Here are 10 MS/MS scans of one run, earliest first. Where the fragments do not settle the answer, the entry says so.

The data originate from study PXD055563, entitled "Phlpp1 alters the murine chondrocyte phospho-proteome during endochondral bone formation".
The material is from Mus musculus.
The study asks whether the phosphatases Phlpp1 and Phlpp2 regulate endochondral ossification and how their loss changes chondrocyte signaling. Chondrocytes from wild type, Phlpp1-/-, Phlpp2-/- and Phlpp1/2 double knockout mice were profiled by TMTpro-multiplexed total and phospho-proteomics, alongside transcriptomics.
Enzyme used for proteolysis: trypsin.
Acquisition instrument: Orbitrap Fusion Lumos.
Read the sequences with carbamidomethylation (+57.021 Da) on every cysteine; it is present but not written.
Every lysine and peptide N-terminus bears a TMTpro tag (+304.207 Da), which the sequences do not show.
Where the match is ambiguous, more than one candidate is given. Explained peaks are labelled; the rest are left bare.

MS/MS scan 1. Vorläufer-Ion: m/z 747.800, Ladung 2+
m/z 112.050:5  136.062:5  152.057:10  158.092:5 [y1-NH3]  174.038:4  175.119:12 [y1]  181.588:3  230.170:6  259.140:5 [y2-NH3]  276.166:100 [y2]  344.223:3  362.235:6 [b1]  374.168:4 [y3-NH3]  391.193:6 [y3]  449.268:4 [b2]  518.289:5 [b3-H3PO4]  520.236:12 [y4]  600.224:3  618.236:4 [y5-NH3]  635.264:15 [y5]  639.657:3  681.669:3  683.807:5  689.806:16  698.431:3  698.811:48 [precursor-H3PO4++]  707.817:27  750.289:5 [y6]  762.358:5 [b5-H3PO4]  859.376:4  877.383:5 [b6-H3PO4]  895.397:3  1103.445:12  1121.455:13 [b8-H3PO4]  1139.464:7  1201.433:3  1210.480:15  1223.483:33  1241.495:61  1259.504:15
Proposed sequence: GSS(+79.97)EDDEDTR
Confidence: confident, 98%
Residues the ladder does not order: S3-E4

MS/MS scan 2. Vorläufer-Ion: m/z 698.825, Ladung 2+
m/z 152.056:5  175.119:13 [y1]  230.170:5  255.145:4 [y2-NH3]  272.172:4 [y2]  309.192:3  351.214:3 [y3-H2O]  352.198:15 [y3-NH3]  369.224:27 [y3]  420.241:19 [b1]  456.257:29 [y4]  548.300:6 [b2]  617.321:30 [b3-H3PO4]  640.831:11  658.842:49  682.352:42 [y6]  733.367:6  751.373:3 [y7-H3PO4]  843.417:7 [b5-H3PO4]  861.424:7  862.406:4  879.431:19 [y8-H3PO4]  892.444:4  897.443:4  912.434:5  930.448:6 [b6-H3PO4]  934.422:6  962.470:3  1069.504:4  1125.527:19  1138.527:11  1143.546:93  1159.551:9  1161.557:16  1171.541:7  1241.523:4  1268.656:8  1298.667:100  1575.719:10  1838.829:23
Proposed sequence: DQS(+79.97)PESPPR
Confidence: confident, 99%
Residues the ladder does not order: P4-E5

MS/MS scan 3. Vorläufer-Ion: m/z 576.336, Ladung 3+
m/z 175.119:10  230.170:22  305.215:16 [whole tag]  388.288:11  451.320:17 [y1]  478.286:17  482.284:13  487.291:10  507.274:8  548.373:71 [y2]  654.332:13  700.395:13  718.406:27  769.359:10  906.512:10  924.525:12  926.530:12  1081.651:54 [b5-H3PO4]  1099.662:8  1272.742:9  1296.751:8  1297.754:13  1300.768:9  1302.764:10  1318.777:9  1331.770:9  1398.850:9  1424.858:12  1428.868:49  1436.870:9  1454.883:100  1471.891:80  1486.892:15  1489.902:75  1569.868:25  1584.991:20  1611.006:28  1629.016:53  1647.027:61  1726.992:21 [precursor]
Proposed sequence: KSSTS(+79.97)PK
Confidence: leaning, 70%
Runners-up: KSS(+79.97)TSPK, doubtful, 10%; KSST(+79.97)SPK, doubtful, 10%
The doubt is over which residue is modified.

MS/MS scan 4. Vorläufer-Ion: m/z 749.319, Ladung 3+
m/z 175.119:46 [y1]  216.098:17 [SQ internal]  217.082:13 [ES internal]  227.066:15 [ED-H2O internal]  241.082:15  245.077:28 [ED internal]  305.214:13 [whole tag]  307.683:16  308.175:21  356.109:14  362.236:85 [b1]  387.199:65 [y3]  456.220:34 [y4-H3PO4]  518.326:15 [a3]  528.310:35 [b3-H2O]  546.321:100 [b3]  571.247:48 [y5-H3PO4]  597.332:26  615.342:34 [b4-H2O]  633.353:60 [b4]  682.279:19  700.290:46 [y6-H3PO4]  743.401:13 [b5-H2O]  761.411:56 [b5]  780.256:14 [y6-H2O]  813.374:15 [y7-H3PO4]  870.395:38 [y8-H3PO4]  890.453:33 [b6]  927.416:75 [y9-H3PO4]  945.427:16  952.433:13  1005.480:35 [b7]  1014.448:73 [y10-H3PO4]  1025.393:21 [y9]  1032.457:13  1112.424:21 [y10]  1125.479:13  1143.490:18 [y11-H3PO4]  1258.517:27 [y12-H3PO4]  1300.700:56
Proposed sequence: GPSSQEDESGGLEDS(+79.97)PDR
Confidence: confident, 99%
Residues the ladder does not order: P2-S3, G10-S15, P16-D17

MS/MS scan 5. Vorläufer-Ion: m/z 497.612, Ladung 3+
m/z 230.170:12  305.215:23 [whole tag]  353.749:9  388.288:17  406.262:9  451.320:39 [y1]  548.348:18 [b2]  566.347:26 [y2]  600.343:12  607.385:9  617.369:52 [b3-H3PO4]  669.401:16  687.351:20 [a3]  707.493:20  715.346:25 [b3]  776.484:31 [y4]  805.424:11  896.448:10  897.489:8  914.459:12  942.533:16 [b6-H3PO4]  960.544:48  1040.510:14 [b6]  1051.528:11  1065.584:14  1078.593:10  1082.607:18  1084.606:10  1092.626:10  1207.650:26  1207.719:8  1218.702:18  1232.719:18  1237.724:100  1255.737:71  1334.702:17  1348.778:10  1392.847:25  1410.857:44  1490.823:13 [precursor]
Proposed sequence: SRS(+79.97)PLDK
Confidence: confident, 98%
Residues the ladder does not order: S1-R2, P4-L5

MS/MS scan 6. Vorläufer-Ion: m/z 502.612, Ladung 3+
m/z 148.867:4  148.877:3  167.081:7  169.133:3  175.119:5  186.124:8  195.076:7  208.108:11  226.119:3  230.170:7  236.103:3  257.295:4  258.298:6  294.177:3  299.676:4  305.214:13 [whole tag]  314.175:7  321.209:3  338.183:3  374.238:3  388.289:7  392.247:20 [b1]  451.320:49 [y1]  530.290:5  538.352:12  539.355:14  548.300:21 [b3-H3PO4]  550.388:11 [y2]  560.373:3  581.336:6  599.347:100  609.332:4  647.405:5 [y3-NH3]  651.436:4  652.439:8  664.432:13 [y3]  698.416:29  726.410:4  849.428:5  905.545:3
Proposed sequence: SSS(+79.97)PVNVK
Confidence: leaning, 80%
Runners-up: SS(+79.97)SPVNVK, doubtful, 15%
The doubt is over which residue is modified.

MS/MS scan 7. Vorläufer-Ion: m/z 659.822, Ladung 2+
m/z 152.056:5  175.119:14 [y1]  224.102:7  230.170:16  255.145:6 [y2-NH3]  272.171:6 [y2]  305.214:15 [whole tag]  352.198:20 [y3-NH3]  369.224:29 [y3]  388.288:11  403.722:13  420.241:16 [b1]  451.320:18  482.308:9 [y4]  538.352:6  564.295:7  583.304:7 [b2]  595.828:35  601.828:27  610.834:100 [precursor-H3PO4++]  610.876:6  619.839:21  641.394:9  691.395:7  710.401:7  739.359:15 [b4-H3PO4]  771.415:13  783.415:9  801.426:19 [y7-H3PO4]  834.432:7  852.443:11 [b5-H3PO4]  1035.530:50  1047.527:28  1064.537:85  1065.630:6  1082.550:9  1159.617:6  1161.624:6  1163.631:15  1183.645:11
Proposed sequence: DYSS(+79.97)LPPR
Confidence: leaning, 65%
Runners-up: DYS(+79.97)SLPPR, doubtful, 35%
The doubt is over which residue is modified.

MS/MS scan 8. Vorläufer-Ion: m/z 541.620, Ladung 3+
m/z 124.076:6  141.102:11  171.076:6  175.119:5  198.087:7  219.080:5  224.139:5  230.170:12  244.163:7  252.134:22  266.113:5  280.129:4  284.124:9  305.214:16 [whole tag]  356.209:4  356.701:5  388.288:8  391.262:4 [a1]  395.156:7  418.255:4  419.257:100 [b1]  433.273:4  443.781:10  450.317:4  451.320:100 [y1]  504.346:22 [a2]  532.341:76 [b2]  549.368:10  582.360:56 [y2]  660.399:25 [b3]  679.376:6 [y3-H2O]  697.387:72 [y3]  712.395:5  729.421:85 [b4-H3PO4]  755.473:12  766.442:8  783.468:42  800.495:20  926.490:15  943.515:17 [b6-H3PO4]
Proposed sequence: NLQS(+79.97)VDMK
Confidence: confident, 99%
Residues the ladder does not order: S4-V5

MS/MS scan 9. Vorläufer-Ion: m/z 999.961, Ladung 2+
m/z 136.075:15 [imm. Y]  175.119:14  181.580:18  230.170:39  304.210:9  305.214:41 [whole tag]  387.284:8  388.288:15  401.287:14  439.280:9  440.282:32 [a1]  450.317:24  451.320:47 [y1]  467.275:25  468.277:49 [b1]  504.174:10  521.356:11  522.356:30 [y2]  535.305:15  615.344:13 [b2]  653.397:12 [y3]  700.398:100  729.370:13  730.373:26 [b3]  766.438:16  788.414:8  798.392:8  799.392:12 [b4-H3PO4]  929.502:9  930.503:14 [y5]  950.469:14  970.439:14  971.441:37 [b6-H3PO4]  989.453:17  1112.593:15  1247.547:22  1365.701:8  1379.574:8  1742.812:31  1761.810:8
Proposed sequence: YFDS(+79.97)GDYNMAK
Confidence: confident, 99%
Residues the ladder does not order: S4-D6, Y7-N8

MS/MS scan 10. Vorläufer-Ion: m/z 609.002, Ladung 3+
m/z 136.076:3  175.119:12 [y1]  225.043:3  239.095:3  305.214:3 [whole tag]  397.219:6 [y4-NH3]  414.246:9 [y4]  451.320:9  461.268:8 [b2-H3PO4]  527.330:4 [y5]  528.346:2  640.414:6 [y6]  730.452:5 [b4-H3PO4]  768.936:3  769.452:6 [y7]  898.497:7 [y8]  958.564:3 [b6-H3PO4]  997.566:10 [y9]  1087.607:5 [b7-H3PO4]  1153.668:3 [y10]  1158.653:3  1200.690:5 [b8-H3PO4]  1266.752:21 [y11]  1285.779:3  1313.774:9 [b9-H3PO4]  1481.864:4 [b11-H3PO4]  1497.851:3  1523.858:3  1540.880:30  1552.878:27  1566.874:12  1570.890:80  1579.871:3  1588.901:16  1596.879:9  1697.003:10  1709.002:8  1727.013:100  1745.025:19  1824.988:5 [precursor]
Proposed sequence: S(+79.97)SIRVEEIIPAAR
Confidence: tentative, 55%
Runners-up: SS(+79.97)IRVEEIIPAAR, tentative, 40%
The doubt is over which residue is modified.